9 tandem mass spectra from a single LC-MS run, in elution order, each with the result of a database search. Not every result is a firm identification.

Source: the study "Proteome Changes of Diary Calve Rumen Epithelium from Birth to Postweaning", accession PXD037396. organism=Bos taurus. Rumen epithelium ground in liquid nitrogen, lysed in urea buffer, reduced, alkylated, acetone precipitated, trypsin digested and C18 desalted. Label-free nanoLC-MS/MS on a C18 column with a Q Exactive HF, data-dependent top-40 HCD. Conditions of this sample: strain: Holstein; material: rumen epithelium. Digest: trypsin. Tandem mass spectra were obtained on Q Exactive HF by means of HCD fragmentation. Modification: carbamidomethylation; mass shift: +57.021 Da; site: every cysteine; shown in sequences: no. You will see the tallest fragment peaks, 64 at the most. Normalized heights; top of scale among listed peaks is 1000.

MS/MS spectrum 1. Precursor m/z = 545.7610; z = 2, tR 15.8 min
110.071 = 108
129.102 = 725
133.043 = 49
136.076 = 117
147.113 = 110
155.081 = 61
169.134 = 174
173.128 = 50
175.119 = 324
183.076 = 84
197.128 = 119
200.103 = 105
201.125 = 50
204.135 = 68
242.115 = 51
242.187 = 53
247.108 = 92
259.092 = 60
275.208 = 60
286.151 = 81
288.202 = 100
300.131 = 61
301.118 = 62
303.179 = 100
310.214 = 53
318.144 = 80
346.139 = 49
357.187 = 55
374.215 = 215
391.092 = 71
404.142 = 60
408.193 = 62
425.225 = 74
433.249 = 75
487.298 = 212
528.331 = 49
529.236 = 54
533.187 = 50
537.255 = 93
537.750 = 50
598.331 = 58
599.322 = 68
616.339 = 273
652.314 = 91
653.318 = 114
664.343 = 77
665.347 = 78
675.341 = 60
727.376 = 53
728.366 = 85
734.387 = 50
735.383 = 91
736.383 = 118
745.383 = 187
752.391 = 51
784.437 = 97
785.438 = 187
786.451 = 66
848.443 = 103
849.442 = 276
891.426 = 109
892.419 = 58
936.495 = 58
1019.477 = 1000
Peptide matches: unknown

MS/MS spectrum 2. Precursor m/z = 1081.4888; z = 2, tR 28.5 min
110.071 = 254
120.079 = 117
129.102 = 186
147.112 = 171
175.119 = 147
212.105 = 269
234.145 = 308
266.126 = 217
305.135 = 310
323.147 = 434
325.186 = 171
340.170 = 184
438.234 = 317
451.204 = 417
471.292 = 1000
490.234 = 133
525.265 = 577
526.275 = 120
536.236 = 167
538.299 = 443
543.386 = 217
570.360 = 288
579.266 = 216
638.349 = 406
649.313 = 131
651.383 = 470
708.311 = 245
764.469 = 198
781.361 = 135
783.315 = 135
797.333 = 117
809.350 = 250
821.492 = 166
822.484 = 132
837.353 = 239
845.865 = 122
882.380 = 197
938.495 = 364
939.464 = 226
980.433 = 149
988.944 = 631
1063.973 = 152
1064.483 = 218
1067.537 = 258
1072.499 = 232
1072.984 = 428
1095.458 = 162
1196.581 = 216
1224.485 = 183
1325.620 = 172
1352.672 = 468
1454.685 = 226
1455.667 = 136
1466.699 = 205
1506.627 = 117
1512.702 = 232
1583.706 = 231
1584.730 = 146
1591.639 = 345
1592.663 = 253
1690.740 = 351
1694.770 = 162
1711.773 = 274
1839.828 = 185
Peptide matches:
#1 KYEDICPSTHNMDVPNIK at M+1, about even
Ion assignments: {"y4": 471.292, "y9-H2O++": 525.265, "y12": 1352.672, "b14": 1690.740, "b13": 1591.639, "y5": 570.360, "y9": 1067.537, "imm H": 110.071, "b6": 809.350, "b14-NH3++": 837.353, "precursor-NH3++": 1072.499, "y13": 1512.702, "y1-H2O": 129.102, "y1": 147.112, "int. PNI": 325.186, "b4": 536.236, "a6": 781.361, "b5": 649.313, "b14++": 845.865}

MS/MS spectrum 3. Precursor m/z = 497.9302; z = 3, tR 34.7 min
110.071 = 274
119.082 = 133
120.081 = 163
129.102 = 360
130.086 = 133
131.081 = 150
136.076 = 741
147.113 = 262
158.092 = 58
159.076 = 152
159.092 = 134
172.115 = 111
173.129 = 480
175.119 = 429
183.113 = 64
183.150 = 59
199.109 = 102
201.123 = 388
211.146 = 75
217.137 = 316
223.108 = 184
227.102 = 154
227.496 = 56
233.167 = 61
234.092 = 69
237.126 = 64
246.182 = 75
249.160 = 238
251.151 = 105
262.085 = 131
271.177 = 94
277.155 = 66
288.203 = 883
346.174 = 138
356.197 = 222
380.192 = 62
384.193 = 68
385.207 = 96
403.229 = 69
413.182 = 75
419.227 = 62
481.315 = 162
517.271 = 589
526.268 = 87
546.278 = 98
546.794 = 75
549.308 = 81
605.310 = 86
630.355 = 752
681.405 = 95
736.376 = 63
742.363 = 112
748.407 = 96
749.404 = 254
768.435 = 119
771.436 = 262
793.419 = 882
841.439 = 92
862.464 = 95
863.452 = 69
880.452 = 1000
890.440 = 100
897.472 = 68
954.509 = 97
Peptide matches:
#1 SAELHLVHWNSAK, highly likely
Modifications: none; Error: +3.9 ppm
Ion assignments: {"y2-NH3": 201.123, "y1-H2O": 129.102, "imm H": 110.071, "y1": 147.113, "b2": 159.076, "a2": 131.081, "imm W": 159.092, "y1-NH3": 130.086, "y6": 742.363, "y8": 954.509, "y7": 841.439, "y5": 605.310, "y4": 419.227}

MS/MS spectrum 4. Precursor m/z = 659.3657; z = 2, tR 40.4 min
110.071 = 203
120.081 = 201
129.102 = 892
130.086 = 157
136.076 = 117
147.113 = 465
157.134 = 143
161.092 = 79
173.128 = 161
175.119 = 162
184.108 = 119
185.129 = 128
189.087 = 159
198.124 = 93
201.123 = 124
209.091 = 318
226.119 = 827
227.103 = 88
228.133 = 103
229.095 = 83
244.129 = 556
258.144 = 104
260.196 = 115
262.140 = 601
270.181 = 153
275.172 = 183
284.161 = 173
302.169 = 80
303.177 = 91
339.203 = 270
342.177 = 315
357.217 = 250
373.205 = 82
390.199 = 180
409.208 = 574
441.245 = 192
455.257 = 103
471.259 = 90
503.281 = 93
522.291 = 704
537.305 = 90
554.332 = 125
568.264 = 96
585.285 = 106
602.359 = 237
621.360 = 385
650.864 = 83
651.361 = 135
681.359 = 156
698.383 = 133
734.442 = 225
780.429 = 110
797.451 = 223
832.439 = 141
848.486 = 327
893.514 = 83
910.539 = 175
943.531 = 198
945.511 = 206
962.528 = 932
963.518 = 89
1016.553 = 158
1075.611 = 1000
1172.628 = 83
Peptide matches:
#1 TSIAIDTIIN(deam)QK, highly likely
Modifications: deamidation on N10; Error: -1.4 ppm; Species: Bos taurus
Ion assignments: {"y1-H2O": 129.102, "y1": 147.113, "b8-H2O": 797.451, "y8": 945.511, "y2": 275.172, "y3": 390.199, "b9-H2O": 910.539, "b3-H2O": 284.161, "b2": 189.087, "y9": 1016.553, "y1-NH3": 130.086, "y7": 832.439, "y2-NH3": 258.144, "y4": 503.281, "precursor-NH3++": 650.864, "b4": 373.205, "b3": 302.169, "a2": 161.092}

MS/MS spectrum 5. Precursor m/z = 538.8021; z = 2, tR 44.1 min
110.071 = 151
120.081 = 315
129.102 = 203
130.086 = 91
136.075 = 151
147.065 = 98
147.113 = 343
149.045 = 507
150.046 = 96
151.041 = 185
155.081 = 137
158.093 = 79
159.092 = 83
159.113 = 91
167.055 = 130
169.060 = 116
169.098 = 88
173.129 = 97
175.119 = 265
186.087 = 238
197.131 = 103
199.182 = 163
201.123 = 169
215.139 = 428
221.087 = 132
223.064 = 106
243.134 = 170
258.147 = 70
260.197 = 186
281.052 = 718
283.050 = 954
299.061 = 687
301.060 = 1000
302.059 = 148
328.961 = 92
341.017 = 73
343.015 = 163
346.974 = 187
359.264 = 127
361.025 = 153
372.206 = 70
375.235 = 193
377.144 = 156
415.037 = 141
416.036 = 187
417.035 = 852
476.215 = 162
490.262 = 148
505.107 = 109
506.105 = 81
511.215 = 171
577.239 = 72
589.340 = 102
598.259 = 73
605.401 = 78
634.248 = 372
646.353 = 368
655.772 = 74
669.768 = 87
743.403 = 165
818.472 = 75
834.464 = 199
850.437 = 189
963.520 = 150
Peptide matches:
#1 LENDFVVLK, highly likely
Modifications: none; Error: -1.6 ppm; Species: Bos taurus
Ion assignments: {"a2": 215.139, "y1": 147.113, "imm F": 120.081, "y1-H2O": 129.102, "y7": 834.464, "y2": 260.197, "b2": 243.134, "y8": 963.520, "y3": 359.264, "y1-NH3": 130.086, "y5": 605.401}

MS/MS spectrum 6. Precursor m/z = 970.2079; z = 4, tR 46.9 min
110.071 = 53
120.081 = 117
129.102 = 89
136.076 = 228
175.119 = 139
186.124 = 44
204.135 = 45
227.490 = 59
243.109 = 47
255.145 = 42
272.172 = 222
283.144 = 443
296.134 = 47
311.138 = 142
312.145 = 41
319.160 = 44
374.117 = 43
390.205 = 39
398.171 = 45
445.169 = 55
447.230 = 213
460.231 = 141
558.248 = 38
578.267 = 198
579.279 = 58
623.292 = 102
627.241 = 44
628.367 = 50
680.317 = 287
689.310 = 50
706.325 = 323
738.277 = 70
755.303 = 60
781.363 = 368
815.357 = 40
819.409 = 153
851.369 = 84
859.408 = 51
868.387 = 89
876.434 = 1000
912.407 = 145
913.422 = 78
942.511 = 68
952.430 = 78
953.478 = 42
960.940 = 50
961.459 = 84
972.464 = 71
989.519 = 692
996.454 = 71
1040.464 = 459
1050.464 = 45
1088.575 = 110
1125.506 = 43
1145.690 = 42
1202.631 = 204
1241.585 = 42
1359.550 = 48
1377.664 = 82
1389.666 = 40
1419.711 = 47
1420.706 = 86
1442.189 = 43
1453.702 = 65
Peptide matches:
#1 YFSDNQLQEGKNVIGLQMGTNR(cit)GASQAGMTGYGMPR, less likely
#2 YFSDNQLQEGKN(deam)VIGLQMGTNRGASQAGMTGYGMPR, less likely
#3 YFSDNQLQEGKNVIGLQMGTNRGASQAGMTGYGMPR at M+1, less likely
#4 YFSDNQLQEGKNVIGLQMGTN(deam)RGASQAGMTGYGMPR, less likely
Ion assignments for the leading candidate: {"y10": 1040.464, "a2": 283.144, "y7": 781.363, "y6": 680.317, "imm Y": 136.076, "y2": 272.172, "y8": 912.407, "b2": 311.138, "y4": 460.231, "y1": 175.119, "imm F": 120.081, "y5": 623.292, "b7": 868.387, "y28+++": 961.459, "b8": 996.454, "b6-NH3": 738.277, "b6": 755.303, "int. SDNQ": 445.169, "int. NQ": 243.109, "b3": 398.171, "int. GK": 186.124, "b5": 627.241, "y2-NH3": 255.145}

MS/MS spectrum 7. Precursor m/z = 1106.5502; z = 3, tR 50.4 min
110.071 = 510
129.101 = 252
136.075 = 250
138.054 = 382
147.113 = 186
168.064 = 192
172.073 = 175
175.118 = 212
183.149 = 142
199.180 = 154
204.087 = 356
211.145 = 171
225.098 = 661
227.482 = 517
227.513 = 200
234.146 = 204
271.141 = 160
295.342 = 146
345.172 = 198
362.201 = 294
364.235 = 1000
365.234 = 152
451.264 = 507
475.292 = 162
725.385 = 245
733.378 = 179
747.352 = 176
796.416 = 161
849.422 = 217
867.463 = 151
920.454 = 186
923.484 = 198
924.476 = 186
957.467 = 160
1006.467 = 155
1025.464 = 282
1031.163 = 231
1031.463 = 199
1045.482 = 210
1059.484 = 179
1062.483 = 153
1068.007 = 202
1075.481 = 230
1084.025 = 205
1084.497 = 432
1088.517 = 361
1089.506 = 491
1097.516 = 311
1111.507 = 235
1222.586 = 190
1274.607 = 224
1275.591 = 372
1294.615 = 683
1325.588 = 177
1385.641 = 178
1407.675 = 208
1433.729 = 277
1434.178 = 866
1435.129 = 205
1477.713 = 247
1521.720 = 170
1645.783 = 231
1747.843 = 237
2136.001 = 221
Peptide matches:
#1 IIHSPLTICFPEYTGAN(deam)KYDEAASYIQSK, about even
#2 IIHSPLTICFPEYTGANKYDEAASYIQSK at M+1, less likely
A deamidated peptide is hard to tell from a heavier isotope of the unmodified one.
Ion assignments for the leading candidate: {"b3": 364.235, "y25++": 1434.178, "imm H": 110.071, "b4": 451.264, "y3": 362.201, "y1-H2O": 129.101, "imm Y": 136.075, "y26++": 1477.713, "y6": 725.385, "y10": 1111.507, "y15": 1645.783, "y11": 1274.607, "y19": 2136.001, "y2": 234.146, "y3-NH3": 345.172, "y1": 147.113, "y19-H2O++": 1059.484, "y24++": 1385.641, "y4": 475.292, "y7": 796.416, "a2": 199.180, "y8": 867.463}

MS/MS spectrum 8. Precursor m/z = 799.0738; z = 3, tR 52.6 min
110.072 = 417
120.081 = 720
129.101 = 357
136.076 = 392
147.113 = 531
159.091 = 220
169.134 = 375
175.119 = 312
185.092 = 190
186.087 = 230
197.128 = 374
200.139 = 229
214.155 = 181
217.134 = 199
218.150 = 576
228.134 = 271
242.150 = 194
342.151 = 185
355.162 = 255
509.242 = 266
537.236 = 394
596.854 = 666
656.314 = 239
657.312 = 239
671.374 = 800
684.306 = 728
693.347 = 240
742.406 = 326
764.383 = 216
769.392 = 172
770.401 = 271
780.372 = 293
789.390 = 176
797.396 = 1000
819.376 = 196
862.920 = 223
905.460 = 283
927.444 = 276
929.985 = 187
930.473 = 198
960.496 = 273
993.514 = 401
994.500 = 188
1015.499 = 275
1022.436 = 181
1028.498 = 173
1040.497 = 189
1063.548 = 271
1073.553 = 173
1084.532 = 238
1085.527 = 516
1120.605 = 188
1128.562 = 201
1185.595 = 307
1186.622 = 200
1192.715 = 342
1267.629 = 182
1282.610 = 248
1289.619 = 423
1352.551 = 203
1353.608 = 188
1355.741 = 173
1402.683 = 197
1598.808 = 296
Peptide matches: unassigned

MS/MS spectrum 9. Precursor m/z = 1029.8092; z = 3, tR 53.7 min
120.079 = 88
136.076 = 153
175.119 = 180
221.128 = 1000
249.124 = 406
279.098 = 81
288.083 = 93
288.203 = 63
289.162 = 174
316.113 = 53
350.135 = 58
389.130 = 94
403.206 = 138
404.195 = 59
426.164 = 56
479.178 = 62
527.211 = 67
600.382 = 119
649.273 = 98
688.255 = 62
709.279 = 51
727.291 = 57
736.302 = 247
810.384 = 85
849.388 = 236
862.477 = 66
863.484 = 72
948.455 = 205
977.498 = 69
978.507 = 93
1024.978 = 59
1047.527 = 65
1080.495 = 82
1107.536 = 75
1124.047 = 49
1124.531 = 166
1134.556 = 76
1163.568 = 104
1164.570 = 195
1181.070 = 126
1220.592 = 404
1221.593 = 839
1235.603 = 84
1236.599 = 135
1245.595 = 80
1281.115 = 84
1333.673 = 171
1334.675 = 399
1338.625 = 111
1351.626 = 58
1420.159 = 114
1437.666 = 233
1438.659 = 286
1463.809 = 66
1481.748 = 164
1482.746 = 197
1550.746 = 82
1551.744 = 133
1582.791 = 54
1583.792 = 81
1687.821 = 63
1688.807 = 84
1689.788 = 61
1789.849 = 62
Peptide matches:
#1 TFYDAELAQMQ(deam)THISDTSVVLSMDNNR, about even
#2 TFYDAELAQ(deam)MQTHISDTSVVLSMDNNR, less likely
These differ only in where the modification sits.
Ion assignments for the leading candidate: {"a2": 221.128, "b2": 249.124, "y13 isotope": 1438.659, "y6": 736.302, "y7": 849.388, "y13": 1437.666, "y8": 948.455, "y1": 175.119, "y2": 289.162, "y20++": 1124.531, "imm Y": 136.076, "y3": 403.206, "y22-H2O++": 1236.599, "y14 isotope": 1551.744, "y21++": 1181.070, "y25++": 1420.159, "y24++": 1338.625, "y5": 649.273, "imm F": 120.079, "y11": 1235.603, "y23++": 1281.115, "y19-NH3++": 1080.495, "y14": 1550.746, "int. YD": 279.098, "y22++": 1245.595, "y10": 1134.556, "b4": 527.211, "y9": 1047.527, "y15": 1687.821, "int. YDAE": 479.178, "y18++": 1024.978, "int. YDA": 350.135, "b6": 727.291, "int. FYD": 426.164, "int. DAE": 316.113, "b6-H2O": 709.279}